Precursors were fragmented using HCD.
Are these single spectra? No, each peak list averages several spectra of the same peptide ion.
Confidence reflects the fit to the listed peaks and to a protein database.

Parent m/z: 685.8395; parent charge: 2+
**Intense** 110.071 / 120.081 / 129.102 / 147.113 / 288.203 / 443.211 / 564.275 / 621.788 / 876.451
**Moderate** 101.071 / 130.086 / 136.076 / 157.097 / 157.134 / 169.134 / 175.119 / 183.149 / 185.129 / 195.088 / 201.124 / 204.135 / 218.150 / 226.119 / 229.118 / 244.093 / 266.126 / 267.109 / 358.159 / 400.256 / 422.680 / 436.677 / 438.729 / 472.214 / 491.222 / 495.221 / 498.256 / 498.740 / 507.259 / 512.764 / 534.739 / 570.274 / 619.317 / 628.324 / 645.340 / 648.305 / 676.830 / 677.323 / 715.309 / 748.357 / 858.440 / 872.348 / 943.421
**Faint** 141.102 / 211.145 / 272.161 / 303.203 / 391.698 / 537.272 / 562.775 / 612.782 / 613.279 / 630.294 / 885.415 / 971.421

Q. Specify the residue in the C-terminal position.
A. Lysine (K)

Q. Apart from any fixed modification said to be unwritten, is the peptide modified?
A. Yes - a potassium ion in place of a proton on E7.

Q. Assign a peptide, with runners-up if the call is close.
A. {"DLEHPIEVPVGK plus a potassium ion in place of a proton (+37.956 Da), site not determined": "99%"}

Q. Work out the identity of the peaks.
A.
  110.07 imm(H)
  129.10 y1-18
  130.09 y1-17
  147.11 y1
  157.10 internal-VG
  183.15 internal-PI-28
  201.12 a2
  204.14 y2
  211.15 internal-PI
  229.12 b2
  267.11 internal-EH
  303.20 y3
  358.16 b3
  400.26 y4
  436.68 b7^2
  438.73 y8^2
  495.22 b4
  498.26 y9-18^2
  498.74 y9-17^2
  507.26 y9^2
  534.74 b9^2
  562.78 y10-18^2
  612.78 b11^2
  613.28 b11^2 iso1
  619.32 y11-18^2
  628.32 y11^2
  648.31 y6-18
  676.83 p-18^2
  677.32 p-17^2
  858.44 y8-18
  872.35 b7
  876.45 y8
  943.42 a8
  971.42 b8